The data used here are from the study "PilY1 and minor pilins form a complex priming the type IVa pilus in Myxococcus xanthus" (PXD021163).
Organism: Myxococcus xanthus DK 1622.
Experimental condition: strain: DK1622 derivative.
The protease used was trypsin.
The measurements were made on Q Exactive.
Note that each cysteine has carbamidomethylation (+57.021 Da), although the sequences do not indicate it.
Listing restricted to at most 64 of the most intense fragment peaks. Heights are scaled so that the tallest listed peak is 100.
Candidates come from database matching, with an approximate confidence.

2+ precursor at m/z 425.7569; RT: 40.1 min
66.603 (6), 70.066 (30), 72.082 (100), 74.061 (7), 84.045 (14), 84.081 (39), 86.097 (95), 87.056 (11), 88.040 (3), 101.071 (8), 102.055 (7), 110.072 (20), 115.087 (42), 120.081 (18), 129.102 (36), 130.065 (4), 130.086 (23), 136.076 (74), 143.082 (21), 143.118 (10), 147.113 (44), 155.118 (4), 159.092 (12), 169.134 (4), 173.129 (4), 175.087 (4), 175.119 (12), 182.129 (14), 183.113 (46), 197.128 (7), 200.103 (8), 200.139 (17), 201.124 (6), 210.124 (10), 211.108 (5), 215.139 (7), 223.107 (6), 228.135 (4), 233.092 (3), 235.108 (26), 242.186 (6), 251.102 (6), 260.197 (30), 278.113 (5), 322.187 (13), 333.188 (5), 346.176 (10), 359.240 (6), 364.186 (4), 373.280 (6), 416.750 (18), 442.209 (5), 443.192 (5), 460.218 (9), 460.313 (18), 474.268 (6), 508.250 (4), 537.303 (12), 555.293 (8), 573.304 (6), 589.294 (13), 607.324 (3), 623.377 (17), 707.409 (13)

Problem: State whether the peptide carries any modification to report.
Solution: No reportable modification.

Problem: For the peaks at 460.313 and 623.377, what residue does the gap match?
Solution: Measured gap 163.064 versus residue mass 163.063: a match to tyrosine (Y).

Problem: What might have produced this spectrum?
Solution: QVYSILK, 99%

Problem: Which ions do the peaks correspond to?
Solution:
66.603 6 ?
70.066 30 ?
72.082 100 imm. V
74.061 7 ?
84.045 14 imm. Q-NH3
84.081 39 imm. K-NH3
86.097 95 imm. L/I
87.056 11 ?
88.040 3 ?
101.071 8 a1
102.055 7 ?
110.072 20 ?
115.087 42 ?
120.081 18 ?
129.102 36 y1-H2O
130.065 4 ?
130.086 23 y1-NH3
136.076 74 imm. Y
143.082 21 ?
143.118 10 ?
147.113 44 y1
155.118 4 ?
159.092 12 ?
169.134 4 ?
173.129 4 SI-CO internal
175.087 4 ?
175.119 12 ?
182.129 14 ?
183.113 46 SI-H2O internal
197.128 7 ?
200.103 8 ?
200.139 17 a2
201.124 6 SI internal
210.124 10 b2-H2O
211.108 5 b2-NH3
215.139 7 ?
223.107 6 YS-CO internal
228.135 4 b2
233.092 3 YS-H2O internal
235.108 26 ?
242.186 6 y2-H2O
251.102 6 YS internal
260.197 30 y2
278.113 5 ?
322.187 13 ?
333.188 5 ?
346.176 10 YSI-H2O internal
359.240 6 ?
364.186 4 YSI internal
373.280 6 y3
416.750 18 precursor-H2O++
442.209 5 ?
443.192 5 ?
460.218 9 b4-H2O
460.313 18 y4
474.268 6 ?
508.250 4 ?
537.303 12 ?
555.293 8 ?
573.304 6 b5-H2O
589.294 13 ?
607.324 3 ?
623.377 17 y5
707.409 13 ?